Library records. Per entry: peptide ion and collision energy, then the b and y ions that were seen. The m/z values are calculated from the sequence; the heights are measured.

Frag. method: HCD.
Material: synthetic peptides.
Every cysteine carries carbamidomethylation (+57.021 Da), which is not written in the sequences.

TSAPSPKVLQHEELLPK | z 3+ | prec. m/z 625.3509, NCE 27
147.113 [4](y1) 189.087 [13](b2) 244.166 [32](y2) 260.124 [5](b3) 357.250 [3](y3) 433.243 [6](y7++) 470.334 [1](y4) 553.814 [1](y9++) 573.817 [2](b11++) 599.376 [4](y5)
638.338 [4](b12++) 702.859 [8](b13++) 715.922 [26](y12++) 728.419 [5](y6) 759.402 [11](b14++) 768.425 [1](b8) 807.964 [100](y14++) 815.944 [14](b15++) 843.483 [33](y15++) 865.478 [7](y7)
881.509 [1](b9) 886.999 [11](y16++) 993.536 [2](y8) 1009.568 [2](b10) 1106.620 [3](y9) 1205.689 [1](y10)

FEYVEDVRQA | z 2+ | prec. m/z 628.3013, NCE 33
218.114 [2](y2) 277.118 [100](b2) 359.180 [1](y6++) 374.215 [11](y3) 408.714 [1](y7++) 440.182 [21](b3) 473.283 [62](y4) 490.246 [1](y8++) 539.250 [1](b4) 588.310 [21](y5)
668.293 [1](b5) 717.353 [56](y6) 783.320 [1](b6) 816.421 [36](y7) 979.484 [53](y8) 1038.489 [1](b8) 1108.527 [6](y9)

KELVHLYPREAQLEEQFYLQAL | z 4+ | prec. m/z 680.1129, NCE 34
132.102 [60](y1) 203.139 [44](y2) 258.145 [17](b2) 331.198 [6](y3) 371.229 [23](b3) 470.297 [32](b4) 488.937 [10](b12+++) 526.631 [8](b13+++) 569.646 [18](b14+++) 607.345 [12](y5)
612.660 [39](b15+++) 655.346 [41](b16+++) 704.369 [18](b17+++) 720.440 [7](b6) 732.902 [25](b12++) 789.444 [21](b13++) 853.965 [33](b14++) 883.504 [11](b7) 918.486 [33](b15++) 982.515 [100](b16++)
1056.044 [58](y17++) 1056.050 [58](b17++) 1137.581 [13](b18++)

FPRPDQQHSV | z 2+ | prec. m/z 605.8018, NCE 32
205.118 [13](y2) 342.177 [29](y3) 503.746 [35](b8++) 547.262 [48](b9++) 613.309 [31](b5) 741.368 [24](b6) 810.374 [13](y7) 869.426 [100](b7)

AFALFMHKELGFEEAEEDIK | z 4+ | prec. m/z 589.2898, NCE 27
147.113 [37](y1) 219.113 [59](b2) 260.197 [58](y2) 290.150 [26](b3) 352.677 [10](y6++) 375.224 [11](y3) 504.266 [43](y4) 550.938 [8](b14+++) 633.309 [79](y5) 651.308 [22](y16+++)
696.860 [12](b12++) 704.346 [100](y6) 712.682 [57](y18+++) 761.382 [47](b13++) 761.705 [14](y19+++) 818.402 [10](b7) 825.903 [51](b14++) 833.389 [43](y7) 837.404 [9](y14++) 861.421 [9](b15++)
902.925 [10](y15++) 962.431 [16](y8) 976.459 [11](y16++) 1166.521 [8](y10)

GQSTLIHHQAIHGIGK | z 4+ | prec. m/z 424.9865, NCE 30
147.113 [100](y1) 186.087 [37](b2) 204.134 [28](y2) 256.153 [12](y5++) 320.851 [6](y9+++) 366.537 [16](y10+++) 374.240 [31](y4) 404.232 [25](y11+++) 441.926 [20](y12+++) 475.609 [21](y13+++)
480.772 [45](y9++) 504.620 [22](y14+++) 511.299 [30](y5) 549.302 [65](y10++) 605.844 [37](y11++) 624.383 [10](y6) 662.386 [44](y12++) 695.420 [16](y7) 823.478 [9](y8) 960.537 [14](y9)

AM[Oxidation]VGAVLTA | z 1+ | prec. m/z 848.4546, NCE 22
191.103 [1](y2) 219.080 [2](b2) 304.187 [1](y3) 318.148 [4](b3) 375.170 [5](b4) 403.255 [2](y4) 446.207 [31](b5) 474.292 [1](y5) 531.314 [5](y6) 545.275 [96](b6)
630.382 [29](y7) 658.359 [100](b7) 759.407 [59](b8) 777.417 [1](y8)

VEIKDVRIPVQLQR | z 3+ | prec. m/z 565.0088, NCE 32
175.119 [4](y1) 229.118 [33](b2) 303.178 [1](y2) 342.202 [2](b3) 370.724 [2](y6++) 416.262 [2](y3) 420.751 [3](b7++) 427.266 [1](y7++) 470.297 [1](b4) 477.293 [1](b8++)
505.317 [3](y8++) 525.819 [1](b9++) 544.320 [5](y4) 554.851 [100](y9++) 575.353 [1](b10++) 585.324 [10](b5) 612.365 [48](y10++) 639.382 [1](b11++) 643.389 [2](y5) 676.412 [56](y11++)
695.924 [1](b12++) 732.954 [73](y12++) 740.441 [8](y6) 759.954 [1](b13++) 797.475 [22](y13++) 840.494 [1](b7) 853.525 [3](y7) 953.578 [1](b8) 1050.631 [1](b9)

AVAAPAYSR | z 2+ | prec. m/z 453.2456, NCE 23
171.113 [34](b2) 175.119 [1](y1) 242.150 [43](b3) 262.151 [1](y2) 297.156 [29](y5++) 313.187 [19](b4) 332.674 [6](y6++) 368.193 [1](y7++) 410.240 [1](b5) 417.727 [2](y8++)
425.214 [2](y3) 496.251 [2](y4) 593.304 [100](y5) 664.341 [20](y6) 735.378 [92](y7)